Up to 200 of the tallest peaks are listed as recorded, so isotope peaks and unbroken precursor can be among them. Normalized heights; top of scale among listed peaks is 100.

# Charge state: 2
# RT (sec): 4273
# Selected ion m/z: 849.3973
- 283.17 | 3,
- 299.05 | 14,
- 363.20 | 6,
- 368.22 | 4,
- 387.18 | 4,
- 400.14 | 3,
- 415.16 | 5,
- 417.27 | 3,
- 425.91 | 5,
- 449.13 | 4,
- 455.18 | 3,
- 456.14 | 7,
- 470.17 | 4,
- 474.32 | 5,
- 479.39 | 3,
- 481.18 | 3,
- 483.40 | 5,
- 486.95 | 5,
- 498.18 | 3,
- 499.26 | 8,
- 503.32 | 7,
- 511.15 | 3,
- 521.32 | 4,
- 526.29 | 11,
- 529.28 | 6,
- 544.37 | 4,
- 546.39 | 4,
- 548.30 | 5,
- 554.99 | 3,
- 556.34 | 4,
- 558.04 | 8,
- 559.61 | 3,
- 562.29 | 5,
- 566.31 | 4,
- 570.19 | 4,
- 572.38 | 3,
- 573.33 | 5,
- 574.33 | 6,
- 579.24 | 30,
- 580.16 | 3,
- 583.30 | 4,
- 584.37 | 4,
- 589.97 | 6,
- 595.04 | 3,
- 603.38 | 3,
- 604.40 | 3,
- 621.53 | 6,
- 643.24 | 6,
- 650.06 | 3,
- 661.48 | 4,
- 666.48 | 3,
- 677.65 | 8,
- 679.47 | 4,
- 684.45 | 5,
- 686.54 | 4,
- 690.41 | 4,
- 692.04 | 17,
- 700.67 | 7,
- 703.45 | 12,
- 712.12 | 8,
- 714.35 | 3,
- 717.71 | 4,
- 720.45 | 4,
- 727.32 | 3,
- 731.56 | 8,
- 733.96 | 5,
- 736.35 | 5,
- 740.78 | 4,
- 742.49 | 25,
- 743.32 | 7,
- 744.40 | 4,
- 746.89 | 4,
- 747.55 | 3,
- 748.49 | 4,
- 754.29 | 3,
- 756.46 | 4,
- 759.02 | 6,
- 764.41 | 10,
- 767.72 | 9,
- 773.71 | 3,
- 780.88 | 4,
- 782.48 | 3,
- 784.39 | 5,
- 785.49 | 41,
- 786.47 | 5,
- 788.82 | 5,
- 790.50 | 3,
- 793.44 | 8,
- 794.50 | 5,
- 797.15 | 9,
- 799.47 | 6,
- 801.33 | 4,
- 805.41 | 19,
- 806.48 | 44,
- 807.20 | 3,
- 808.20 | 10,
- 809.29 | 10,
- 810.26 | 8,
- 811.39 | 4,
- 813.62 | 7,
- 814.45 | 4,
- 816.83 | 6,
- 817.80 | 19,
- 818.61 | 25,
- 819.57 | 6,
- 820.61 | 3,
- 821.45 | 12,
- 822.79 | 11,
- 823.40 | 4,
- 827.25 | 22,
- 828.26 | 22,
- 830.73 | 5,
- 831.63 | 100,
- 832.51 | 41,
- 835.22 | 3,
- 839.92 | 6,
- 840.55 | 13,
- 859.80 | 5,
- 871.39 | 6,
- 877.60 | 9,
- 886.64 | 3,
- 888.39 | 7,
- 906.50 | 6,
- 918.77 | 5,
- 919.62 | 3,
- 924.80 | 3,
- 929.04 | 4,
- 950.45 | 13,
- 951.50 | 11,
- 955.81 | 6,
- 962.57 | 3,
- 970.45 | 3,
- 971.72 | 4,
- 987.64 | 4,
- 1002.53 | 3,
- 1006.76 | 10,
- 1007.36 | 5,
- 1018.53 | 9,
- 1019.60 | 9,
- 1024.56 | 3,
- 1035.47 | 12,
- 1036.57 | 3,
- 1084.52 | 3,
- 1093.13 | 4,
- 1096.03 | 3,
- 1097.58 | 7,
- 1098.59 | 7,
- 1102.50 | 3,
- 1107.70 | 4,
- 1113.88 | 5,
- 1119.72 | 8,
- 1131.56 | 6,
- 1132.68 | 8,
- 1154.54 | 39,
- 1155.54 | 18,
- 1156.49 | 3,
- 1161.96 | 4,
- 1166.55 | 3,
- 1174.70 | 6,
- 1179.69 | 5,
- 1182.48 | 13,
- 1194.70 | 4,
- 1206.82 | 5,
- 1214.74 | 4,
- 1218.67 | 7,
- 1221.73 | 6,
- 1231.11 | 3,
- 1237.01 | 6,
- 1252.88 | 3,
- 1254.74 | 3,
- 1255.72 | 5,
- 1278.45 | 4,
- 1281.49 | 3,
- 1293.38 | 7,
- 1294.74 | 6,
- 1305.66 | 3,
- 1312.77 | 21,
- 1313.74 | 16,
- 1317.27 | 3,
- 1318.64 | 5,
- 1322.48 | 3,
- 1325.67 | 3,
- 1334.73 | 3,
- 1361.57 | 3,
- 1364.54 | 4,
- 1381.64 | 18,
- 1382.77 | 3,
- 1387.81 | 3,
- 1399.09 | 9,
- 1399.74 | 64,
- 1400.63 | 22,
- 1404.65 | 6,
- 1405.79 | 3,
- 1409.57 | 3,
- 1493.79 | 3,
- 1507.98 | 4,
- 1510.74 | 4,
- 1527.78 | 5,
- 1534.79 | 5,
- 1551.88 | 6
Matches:
1. (cam)-LQSGTGFEELSESEK, 70%
Observed mass: 1696.780 Da
Labelled peaks:
y3+ +SEK 363.20
y5+ +SE 579.24
y7+ +EL 821.45
y8+ +E 950.45
y9+ +F 1097.58
y10+ +G 1154.54
y12+ +GT 1312.77
y13+ +S 1399.74
y14+ +Q 1527.78
y14++ 764.41
b2+ +(cam)-LQ 299.05
b5+ +SGT 544.37
b8+ +GFE 877.60
y13-H2O+ 1381.64
b3-H2O+ 368.22
b5-H2O+ 526.29
b6-H2O+ 583.30
b12-NH3+ 1318.64
b13-H2O+ 1404.65
a6+ 573.33
p-H2O++ 840.55
y5+ iso1 580.16
y10+ iso1 1155.54
y12+ iso1 1313.74
y13-H2O+ iso1 1382.77
y13+ iso1 1400.63
b13-H2O+ iso1 1405.79

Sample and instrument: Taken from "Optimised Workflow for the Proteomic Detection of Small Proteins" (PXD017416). The sample comes from Bacillus subtilis subsp. subtilis str. 168. Sample details: strain: 168 trp+; material: cells; extract: Lys-C digest; method: LTQ Orbitrap Elite, CID. These are CID spectra. Fragment m/z values are accurate only to about 0.5.